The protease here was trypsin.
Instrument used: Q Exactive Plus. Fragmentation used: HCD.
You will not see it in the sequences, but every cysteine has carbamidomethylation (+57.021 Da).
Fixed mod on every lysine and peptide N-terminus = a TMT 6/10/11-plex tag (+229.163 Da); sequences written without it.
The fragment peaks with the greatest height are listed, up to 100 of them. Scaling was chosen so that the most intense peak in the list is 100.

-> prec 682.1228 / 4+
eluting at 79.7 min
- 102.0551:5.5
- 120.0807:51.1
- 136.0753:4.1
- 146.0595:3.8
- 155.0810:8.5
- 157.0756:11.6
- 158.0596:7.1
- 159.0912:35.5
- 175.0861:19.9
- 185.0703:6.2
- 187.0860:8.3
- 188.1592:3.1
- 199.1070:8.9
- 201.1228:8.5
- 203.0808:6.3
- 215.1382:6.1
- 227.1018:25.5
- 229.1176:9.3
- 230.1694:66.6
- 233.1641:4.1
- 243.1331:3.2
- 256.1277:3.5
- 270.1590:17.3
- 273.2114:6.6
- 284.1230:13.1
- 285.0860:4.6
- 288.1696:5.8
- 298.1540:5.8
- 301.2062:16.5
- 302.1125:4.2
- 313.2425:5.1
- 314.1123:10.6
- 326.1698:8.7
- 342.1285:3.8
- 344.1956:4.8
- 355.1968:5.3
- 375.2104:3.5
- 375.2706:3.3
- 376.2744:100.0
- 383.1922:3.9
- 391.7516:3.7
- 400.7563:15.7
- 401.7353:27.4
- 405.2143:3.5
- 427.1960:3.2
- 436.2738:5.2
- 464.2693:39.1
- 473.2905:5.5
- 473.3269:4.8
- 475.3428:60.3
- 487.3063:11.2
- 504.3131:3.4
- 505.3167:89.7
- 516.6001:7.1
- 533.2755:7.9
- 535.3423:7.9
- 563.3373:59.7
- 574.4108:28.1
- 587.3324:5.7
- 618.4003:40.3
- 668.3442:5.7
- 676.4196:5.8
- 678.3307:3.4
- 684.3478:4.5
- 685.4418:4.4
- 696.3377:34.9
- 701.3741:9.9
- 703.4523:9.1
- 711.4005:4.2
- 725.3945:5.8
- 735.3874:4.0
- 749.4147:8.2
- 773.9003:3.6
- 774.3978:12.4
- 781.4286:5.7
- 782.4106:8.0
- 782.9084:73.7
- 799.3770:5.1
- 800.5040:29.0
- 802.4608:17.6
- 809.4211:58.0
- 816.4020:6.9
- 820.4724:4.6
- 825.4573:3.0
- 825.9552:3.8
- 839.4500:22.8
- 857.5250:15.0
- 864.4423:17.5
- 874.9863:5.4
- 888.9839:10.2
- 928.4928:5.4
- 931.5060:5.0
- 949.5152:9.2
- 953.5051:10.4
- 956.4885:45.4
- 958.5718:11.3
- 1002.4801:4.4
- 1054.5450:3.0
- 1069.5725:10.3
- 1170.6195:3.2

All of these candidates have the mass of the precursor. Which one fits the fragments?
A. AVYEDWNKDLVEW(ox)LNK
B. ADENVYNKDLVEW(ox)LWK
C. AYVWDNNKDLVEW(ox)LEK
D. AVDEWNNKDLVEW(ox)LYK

C, that is, AYVWDNNKDLVEW(ox)LEK. b and y ions matched: 3 for A, 2 for B, 16 for C and 2 for D.

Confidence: 90%
Ion assignments: 376.2744 y1; 505.3167 y2; 782.9084 b9^2; 230.1694 cleaved tag; 563.3373 b3; 618.4003 y3; 464.2693 b2; 159.0912 imm. W; 401.7353 y4-H2O^2; 839.4500 b10^2; 802.4608 y4-H2O; 864.4423 b5; 301.2062 b1; 774.3978 b9-NH3^2; 487.3063 y2-H2O; 953.5051 b12^2; 888.9839 b11^2; 701.3741 int. DNNK; 229.1176 int. DL; 949.5152 y5; 201.1228 int. DL-CO; 749.4147 b4; 535.3423 a3; 273.2114 a1; 215.1382 int. LE-CO; 725.3945 b8^2; 587.3324 int. NKD; 102.0551 imm. E; 473.2905 int. KD; 436.2738 a2; 931.5060 y5-H2O; 820.4724 y4; 685.4418 int. KDLV; 302.1125 int. WD; 136.0753 imm. Y; 773.9003 b9-H2O^2; 243.1331 int. LE; 1054.5450 b13^2